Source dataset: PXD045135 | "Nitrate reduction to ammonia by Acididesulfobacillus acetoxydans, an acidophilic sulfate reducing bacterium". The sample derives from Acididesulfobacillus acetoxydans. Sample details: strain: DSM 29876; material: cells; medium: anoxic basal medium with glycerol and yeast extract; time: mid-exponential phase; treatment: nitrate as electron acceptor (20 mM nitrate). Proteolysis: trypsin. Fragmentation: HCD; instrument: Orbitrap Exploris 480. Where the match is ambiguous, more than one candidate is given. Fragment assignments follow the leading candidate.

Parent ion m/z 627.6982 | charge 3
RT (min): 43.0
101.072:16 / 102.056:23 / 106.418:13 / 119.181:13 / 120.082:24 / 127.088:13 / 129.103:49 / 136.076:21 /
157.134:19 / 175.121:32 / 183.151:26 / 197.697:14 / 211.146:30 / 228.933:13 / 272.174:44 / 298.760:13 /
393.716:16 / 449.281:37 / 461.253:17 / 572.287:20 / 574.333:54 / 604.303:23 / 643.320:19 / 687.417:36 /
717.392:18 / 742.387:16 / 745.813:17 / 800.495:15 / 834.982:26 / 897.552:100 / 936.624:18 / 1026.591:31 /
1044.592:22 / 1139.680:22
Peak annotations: 175.121 [y1] | 461.253 [y4] | 574.333 [y5] | 687.417 [y6] | 800.495 [y7] | 897.552 [y8] | 449.281 [y8++] | 1026.591 [y9] | 1139.680 [y10] | 572.287 [b6] | 643.320 [b7] | 742.387 [b8] | 183.151 [PL-CO internal] | 211.146 [PL internal] | 101.072 [Imm-Q] | 102.056 [Imm-E]
Sequence: AMQAGLAVLEPLILQTGR
ID confidence: 99%
Other possibilities: nothing close
Molecular formula: C83H145N23O24S
Calculated monoisotopic mass: 1880.0554 Da
Backbone bonds with an ion: 10 of 17
Source protein: Cobalamin (Vitamin B12)-binding domain protein (DEACI_1352, A0A8S0WN45)
Organism: Acididesulfobacillus acetoxydans
Neutral mass: 1880.073 Da
Order not fixed by the main ion series: A1-L6, Q15-G17